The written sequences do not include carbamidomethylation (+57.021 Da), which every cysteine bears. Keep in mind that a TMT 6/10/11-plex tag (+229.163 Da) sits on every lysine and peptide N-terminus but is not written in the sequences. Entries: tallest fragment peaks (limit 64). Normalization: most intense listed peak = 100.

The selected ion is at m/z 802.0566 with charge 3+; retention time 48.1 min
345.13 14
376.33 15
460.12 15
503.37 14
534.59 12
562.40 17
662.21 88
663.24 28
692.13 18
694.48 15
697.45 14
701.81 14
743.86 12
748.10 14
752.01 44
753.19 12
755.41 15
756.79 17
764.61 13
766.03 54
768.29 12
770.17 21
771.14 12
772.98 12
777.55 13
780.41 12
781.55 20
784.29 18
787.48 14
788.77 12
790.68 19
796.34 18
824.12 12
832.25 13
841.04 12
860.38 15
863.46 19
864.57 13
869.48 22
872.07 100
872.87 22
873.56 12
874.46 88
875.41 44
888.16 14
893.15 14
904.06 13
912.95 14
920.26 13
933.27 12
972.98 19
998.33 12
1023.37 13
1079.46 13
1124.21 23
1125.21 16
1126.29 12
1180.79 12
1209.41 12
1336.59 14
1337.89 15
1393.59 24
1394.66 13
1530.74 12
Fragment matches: 376.33 y1 +K | 562.40 y2 +W | 777.55 y4 +NT | 874.46 y5 +P | 772.98 y11++ | 872.07 y13++ +PT | 972.98 y15++ +SD | 345.13 b1 +N[Deamidated] | 460.12 b2 +D | 662.21 b4 +SD | 860.38 b6 +PT | 1023.37 b7 +Y | 1336.59 b10 +GQQ | 1393.59 b11 +G | 697.45 b11++ | 1530.74 b12 +H | 766.03 b12++ | 756.79 b12-H2O++ | 912.95 b15-H2O++ | 796.34 p-H2O+++ | 663.24 b4 M+1 | 875.41 y5 M+1 | 1394.66 b11 M+1
Assignment: N[Deamidated]DSDPTYGQQGHPNTWK
ID confidence: 98%
Chemical formula: C99[13C]8H156N26[15N]2O35 | Monoisotopic mass: 2403.1497 Da | Cleavages seen: 11 of 16 | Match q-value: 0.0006 | Source protein: Lipoma-preferred partner (LPP, Q93052) | Taxon: Homo sapiens | Order not fixed by the main ion series: S3-D4, P5-T6, G8-Q10, N14-T15

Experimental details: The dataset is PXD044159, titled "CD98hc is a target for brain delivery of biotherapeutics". Taxon: Homo sapiens. Proteolysis: trypsin. Acquired on Orbitrap Fusion with CID. Fragment masses are of low resolution, good to about 0.5 m/z.